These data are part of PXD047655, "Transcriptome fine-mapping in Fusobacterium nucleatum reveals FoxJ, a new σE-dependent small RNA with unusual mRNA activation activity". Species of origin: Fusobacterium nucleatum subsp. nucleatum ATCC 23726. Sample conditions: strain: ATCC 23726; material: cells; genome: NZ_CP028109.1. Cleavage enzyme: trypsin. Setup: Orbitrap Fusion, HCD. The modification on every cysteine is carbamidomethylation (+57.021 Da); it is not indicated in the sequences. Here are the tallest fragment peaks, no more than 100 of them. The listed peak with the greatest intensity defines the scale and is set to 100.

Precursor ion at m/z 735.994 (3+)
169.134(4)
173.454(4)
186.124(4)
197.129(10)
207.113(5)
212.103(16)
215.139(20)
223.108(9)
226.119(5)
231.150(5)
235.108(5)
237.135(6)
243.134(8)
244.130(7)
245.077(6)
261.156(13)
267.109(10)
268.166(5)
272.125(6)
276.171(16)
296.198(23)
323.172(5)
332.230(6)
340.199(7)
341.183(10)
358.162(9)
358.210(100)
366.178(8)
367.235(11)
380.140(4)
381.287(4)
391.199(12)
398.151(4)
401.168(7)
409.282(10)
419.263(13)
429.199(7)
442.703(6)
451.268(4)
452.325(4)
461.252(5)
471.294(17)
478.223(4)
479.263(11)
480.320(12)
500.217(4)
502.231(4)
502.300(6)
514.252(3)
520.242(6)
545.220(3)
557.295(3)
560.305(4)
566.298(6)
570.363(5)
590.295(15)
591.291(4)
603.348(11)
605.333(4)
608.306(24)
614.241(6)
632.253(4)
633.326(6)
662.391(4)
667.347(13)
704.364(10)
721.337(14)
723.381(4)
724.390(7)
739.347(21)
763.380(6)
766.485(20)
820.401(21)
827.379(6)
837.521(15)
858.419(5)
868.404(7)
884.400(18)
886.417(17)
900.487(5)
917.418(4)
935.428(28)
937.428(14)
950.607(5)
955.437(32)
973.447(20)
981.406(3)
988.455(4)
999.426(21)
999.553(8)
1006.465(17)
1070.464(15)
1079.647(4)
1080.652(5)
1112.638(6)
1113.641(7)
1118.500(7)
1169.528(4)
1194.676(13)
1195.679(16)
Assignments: 332.230 = y3; 419.263 = y4; 566.298 = y5; 667.347 = y6; 827.379 = y7; 884.400 = y8; 442.703 = y8^2+; 999.426 = y9; 500.217 = y9^2+; 1070.464 = y10; 243.134 = b2; 479.263 = b4; 608.306 = b5; 739.347 = b6; 886.417 = b7; 973.447 = b8; 502.300 = y5-CH4SO; 603.348 = y6-CH4SO; 763.380 = y7-CH4SO; 820.401 = y8-CH4SO; 935.428 = y9-CH4SO; 1006.465 = y10-CH4SO; 1169.528 = y11-CH4SO; 461.252 = b4-H2O; 590.295 = b5-H2O; 721.337 = b6-H2O; 868.404 = b7-H2O; 955.437 = b8-H2O; 478.223 = b8-H2O^2+; 1118.500 = b9-H2O; 215.139 = a2; 451.268 = a4; 858.419 = a7; 366.178 = int(VHE); 380.140 = int(HEM-H2O); 398.151 = int(HEM); 545.220 = int(HEMF)
Candidate sequences:
* EIVHEMFSYADGCTM[Oxidation]SGKK, secure
Mods: oxidation on M15
Calculated monoisotopic mass: 2204.9541 Da
Backbone bonds with an ion: 14 of 18
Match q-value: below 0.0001
Species: Fusobacterium nucleatum
Precursor neutral mass: 2204.960 Da
Order not shown by the fragments: E1-I2, V3-H4, G17-K19
Likely co-fragmented peptide: FKDEIAPVVIPNK (2+), giving 261.156 = y2; 276.171 = b2; 358.210 = y3; 391.199 = b3; 471.294 = y4; 520.242 = b4; 570.363 = y5; 633.326 = b5; 704.364 = b6; 766.485 = y7; 837.521 = y8; 900.487 = b8; 950.607 = y9; 999.553 = b9; 1079.647 = y10; 1112.638 = b10; 1194.676 = y11